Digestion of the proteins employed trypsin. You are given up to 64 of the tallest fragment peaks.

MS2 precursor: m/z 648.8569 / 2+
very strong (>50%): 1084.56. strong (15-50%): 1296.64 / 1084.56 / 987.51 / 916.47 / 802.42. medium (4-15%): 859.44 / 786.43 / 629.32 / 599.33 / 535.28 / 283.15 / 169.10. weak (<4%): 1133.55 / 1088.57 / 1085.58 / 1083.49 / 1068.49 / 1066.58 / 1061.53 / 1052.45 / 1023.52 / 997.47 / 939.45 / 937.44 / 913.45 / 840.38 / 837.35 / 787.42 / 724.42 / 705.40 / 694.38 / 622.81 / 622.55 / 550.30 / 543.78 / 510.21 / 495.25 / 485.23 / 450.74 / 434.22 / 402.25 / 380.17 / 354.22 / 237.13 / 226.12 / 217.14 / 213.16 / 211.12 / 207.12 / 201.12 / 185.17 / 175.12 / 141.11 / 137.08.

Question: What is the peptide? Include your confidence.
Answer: VLPAGGPAVTC(cam)VR - 0.99

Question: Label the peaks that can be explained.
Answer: y1 (175.12), y3 (434.22), y7 (802.42), y8 (859.44), y9 (916.47), y10 (987.51), y11 (1084.56), y12++ (599.33), b2 (213.16), b11 (1023.52), a2 (185.17), int. PA (169.10)

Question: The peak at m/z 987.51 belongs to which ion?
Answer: mz=987.51; ion=y10; description=the last 10 residues (AGGPAVTCVR), charge 1+

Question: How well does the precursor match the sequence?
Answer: Error -2.1 ppm vs. calculated m/z 648.8583.

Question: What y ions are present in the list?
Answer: y1, y3, y7, y8, y9, y10, y11 and y12.

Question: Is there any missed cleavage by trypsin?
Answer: No missed sites.